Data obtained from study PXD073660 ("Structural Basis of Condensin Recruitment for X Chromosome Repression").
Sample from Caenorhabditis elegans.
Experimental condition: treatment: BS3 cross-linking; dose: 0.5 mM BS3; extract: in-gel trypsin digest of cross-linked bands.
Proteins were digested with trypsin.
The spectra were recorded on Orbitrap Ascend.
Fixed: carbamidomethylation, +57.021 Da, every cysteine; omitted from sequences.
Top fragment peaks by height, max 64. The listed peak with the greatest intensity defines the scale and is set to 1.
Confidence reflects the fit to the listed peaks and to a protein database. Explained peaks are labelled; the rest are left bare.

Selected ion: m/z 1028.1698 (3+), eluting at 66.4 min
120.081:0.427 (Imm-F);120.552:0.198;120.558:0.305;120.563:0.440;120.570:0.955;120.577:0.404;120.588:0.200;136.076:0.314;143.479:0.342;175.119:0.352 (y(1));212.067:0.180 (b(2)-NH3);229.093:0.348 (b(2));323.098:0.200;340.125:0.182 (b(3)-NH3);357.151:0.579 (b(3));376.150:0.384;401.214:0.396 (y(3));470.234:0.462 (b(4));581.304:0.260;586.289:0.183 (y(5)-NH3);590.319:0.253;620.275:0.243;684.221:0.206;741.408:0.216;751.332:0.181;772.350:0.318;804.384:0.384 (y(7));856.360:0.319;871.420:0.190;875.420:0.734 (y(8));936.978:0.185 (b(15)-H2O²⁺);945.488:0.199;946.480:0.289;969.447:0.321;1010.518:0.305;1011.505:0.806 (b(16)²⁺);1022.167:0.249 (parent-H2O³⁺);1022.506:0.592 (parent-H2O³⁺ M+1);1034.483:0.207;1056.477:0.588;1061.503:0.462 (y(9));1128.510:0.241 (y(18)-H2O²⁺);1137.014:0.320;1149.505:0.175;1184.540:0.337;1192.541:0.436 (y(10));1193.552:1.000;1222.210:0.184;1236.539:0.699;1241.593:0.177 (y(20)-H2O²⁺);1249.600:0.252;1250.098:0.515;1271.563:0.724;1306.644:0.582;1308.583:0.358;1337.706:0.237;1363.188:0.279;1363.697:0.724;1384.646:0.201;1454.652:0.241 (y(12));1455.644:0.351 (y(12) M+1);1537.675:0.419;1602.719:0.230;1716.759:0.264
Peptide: NNQLLLIK[+43.0058]SFH[+15.9949]NFFDMWANSTTPER, probability 35%